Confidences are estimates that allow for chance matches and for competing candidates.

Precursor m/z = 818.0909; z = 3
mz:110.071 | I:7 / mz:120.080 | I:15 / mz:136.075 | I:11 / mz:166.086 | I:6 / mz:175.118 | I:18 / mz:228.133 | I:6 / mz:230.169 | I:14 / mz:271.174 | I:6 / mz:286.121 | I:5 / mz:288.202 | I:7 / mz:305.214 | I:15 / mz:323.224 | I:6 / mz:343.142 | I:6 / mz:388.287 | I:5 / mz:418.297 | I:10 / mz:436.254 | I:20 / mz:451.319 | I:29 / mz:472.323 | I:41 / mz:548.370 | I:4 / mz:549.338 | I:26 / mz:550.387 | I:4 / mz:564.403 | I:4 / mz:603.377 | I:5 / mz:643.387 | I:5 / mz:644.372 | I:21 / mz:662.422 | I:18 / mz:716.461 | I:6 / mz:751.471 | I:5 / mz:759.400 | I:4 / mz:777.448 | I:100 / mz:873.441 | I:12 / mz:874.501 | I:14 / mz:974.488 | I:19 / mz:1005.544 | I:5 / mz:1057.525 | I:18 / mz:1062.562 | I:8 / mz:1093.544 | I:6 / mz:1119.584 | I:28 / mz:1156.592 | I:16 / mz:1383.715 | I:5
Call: [+304.2071]-MLLDPMGGIVM[+15.9949]TNDGN[+0.9840]AILR (confidence 0.98)
Formula: C98[13C]7H179N25[15N]2O33S3 | Explained intensity: 75% | Source protein: T-complex protein 1 subunit gamma (Cct3, P80318) | Residues: 49-68 | Order not shown by the fragments: I9-M11, G15-N16, A17-I18
Peak labels:
mz:110.071 | I:7 | ion:unassigned / mz:120.080 | I:15 | ion:unassigned / mz:136.075 | I:11 | ion:unassigned / mz:166.086 | I:6 | ion:unassigned / mz:175.118 | I:18 | ion:y1 / mz:228.133 | I:6 | ion:int. GGI / mz:230.169 | I:14 | ion:unassigned / mz:271.174 | I:6 | ion:y2-NH3 / mz:286.121 | I:5 | ion:int. PMG / mz:288.202 | I:7 | ion:y2 / mz:305.214 | I:15 | ion:cleaved tag / mz:323.224 | I:6 | ion:unassigned / mz:343.142 | I:6 | ion:int. PMGG / mz:388.287 | I:5 | ion:unassigned / mz:418.297 | I:10 | ion:unassigned / mz:436.254 | I:20 | ion:b1 / mz:451.319 | I:29 | ion:unassigned / mz:472.323 | I:41 | ion:y4 / mz:548.370 | I:4 | ion:unassigned / mz:549.338 | I:26 | ion:b2 / mz:550.387 | I:4 | ion:unassigned / mz:564.403 | I:4 | ion:unassigned / mz:603.377 | I:5 | ion:unassigned / mz:643.387 | I:5 | ion:unassigned / mz:644.372 | I:21 | ion:y6 / mz:662.422 | I:18 | ion:b3 / mz:716.461 | I:6 | ion:unassigned / mz:751.471 | I:5 | ion:unassigned / mz:759.400 | I:4 | ion:y7 / mz:777.448 | I:100 | ion:b4 / mz:873.441 | I:12 | ion:y8 / mz:874.501 | I:14 | ion:b5 / mz:974.488 | I:19 | ion:y9 / mz:1005.544 | I:5 | ion:b6 / mz:1057.525 | I:18 | ion:y10-CH4SO / mz:1062.562 | I:8 | ion:b7 / mz:1093.544 | I:6 | ion:unassigned / mz:1119.584 | I:28 | ion:b8 / mz:1156.592 | I:16 | ion:y11-CH4SO / mz:1383.715 | I:5 | ion:y14-CH4SO

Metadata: The sample comes from Mus musculus. Sample details: material: chondrocytes; extract: total protein (unenriched); fraction: 09. Digestion: trypsin. The peptides were measured on Orbitrap Fusion Lumos.